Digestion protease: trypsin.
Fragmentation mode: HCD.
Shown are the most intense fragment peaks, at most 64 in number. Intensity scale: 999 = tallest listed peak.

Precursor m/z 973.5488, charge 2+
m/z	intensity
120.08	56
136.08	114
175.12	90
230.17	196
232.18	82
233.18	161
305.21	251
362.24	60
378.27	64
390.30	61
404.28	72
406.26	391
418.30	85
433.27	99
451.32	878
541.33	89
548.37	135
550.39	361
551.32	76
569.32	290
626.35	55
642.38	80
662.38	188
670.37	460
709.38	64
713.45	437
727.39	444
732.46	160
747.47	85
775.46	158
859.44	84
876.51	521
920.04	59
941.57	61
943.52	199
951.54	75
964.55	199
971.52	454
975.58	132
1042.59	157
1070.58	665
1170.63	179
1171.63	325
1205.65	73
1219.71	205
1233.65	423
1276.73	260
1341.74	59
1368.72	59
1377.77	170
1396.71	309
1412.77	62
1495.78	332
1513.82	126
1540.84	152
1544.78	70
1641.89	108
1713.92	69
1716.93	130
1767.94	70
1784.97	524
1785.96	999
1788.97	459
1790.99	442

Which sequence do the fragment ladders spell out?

The precursor's neutral mass is 1945.083 Da, given m/z 973.5488 and charge 2+.

Reading from the C-terminal end, the y series starts at water plus a proton (19.018):
y1 451.32: +432.30 = K(+304.21)
y2 550.39: +99.07 = V
y3 713.45: +163.06 = Y
y4 876.51: +163.06 = Y
y5 975.58: +99.07 = V
y7 1219.71: +244.13 = a gap (could be F + P, or L/I + M, in either order)
y8 1276.73: +57.02 = G
y9 1377.77: +101.04 = T
y10 1540.84: +163.07 = Y
Delta mass, final y ion to intact peptide (MH+): 405.25 = T with the terminal +304.21

Here is the b series, read from the N-terminus and starting from a proton (1.007):
b1 406.26: +405.25 = T with the terminal +304.21
b2 569.32: +163.06 = Y
b3 670.37: +101.05 = T
b4 727.39: +57.02 = G
b6 971.52: +244.13 = a gap (could be F + P, or L/I + M, in either order)
b7 1070.58: +99.06 = V
b8 1233.65: +163.07 = Y
b9 1396.71: +163.06 = Y
b10 1495.78: +99.07 = V
Taking water and the last b ion from MH+ leaves 432.30 = K(+304.21)

What the steps support is [+304.2071]-TYTG{244.13}VYYVK[+304.2071]; they leave the rest open.

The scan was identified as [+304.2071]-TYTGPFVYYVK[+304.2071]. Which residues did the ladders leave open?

244.13: PF, 244.121 by calculation
Total: 1945.085 Da calculated, 1945.083 Da from the precursor.

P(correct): 99%
Annotated peaks: 451.32 (y1), 550.39 (y2), 713.45 (y3), 876.51 (y4), 975.58 (y5), 1219.71 (y7), 1276.73 (y8), 1377.77 (y9), 1540.84 (y10), 406.26 (b1), 569.32 (b2), 670.37 (b3), 727.39 (b4), 971.52 (b6), 1070.58 (b7), 1233.65 (b8), 1396.71 (b9), 1495.78 (b10), 551.32 (b2-H2O), 709.38 (b4-H2O), 378.27 (a1), 541.33 (a2), 642.38 (a3), 943.52 (a6), 1042.59 (a7), 1205.65 (a8), 1368.72 (a9), 964.55 (precursor-H2O^2), 120.08 (F immonium), 136.08 (Y immonium), 305.21 (tag ion)